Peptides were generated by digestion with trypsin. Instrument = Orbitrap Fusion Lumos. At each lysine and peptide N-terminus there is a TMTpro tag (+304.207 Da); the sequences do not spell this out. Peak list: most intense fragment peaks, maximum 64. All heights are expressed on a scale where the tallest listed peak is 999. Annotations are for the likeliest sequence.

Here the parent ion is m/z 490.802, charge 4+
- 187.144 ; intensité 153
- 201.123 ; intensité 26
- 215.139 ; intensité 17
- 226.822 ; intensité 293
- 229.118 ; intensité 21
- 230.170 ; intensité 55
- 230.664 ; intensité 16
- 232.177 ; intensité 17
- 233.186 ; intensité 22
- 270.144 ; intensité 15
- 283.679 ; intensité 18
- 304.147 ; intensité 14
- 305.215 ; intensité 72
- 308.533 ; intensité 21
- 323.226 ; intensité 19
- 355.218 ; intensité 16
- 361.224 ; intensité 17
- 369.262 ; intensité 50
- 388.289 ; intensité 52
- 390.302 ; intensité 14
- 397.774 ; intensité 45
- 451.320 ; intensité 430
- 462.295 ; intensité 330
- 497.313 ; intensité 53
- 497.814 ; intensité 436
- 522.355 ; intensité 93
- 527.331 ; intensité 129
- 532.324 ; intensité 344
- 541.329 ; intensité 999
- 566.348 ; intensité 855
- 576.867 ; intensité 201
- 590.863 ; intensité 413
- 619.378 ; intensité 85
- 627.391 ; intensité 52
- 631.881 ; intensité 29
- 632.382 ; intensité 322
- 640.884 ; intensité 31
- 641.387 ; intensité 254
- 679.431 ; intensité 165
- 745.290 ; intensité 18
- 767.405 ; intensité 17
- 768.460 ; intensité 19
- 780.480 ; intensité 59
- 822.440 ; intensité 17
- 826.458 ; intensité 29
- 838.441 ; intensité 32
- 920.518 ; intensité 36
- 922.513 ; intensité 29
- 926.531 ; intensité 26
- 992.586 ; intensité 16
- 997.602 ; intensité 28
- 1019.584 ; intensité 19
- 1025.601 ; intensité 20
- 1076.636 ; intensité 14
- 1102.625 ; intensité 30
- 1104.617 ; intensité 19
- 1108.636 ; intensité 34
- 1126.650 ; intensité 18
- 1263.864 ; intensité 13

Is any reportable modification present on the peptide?
No.

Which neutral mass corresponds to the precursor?
First m/z − 1.00728, then × 4: 1959.179 Da.

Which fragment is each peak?
187.144 [internal-TI-CO], 201.123 [internal-VT], 215.139 [internal-TI], 229.118 [internal-ID], 283.679 [y2++], 305.215 [cleaved tag], 369.262 [b1++], 397.774 [b2++], 451.320 [y1], 462.295 [b3++], 497.814 [b4++], 532.324 [b5-H2O++], 541.329 [b5++], 566.348 [y2], 590.863 [b6++], 632.382 [b7-H2O++], 641.387 [b7++], 679.431 [y3], 780.480 [y4]

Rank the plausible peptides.
#1 KGEASVTIDK [0.99]